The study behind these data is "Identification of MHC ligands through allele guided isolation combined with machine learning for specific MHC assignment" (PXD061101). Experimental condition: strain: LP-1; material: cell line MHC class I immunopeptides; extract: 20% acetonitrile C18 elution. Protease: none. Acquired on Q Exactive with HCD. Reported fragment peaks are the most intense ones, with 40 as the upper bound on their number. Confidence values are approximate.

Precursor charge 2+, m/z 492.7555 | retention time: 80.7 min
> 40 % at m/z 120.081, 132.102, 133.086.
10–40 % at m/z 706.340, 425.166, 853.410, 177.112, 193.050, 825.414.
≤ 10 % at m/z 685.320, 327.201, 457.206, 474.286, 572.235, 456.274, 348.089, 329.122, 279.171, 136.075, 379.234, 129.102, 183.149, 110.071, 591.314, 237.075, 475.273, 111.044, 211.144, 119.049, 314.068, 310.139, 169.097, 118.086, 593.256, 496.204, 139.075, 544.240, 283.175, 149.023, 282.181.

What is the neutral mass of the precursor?
983.496 Da, obtained as 2 × (m/z − 1.00728).

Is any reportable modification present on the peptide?
No, none to report.

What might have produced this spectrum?
LPAPPDDFL (99%)

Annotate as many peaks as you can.
120.081 immonium F
132.102 y1
169.097 int PA
183.149 a2
211.144 b2
279.171 y2
282.181 b3
310.139 int PPD
379.234 b4
425.166 int PPDD
572.235 int PPDDF
591.314 b6
593.256 int PAPPDD
685.320 y6-H2O
706.340 b7
825.414 a8
853.410 b8

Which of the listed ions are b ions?
b2, b3, b4, b6, b7 and b8.

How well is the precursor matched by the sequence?
Error 0.0 ppm vs. calculated m/z 492.7555.

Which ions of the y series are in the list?
y1 and y2.

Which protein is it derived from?
Amyloid beta A4 precursor protein-binding family B member 1-interacting protein (APBB1IP, Q7Z5R6), residues 546 to 554.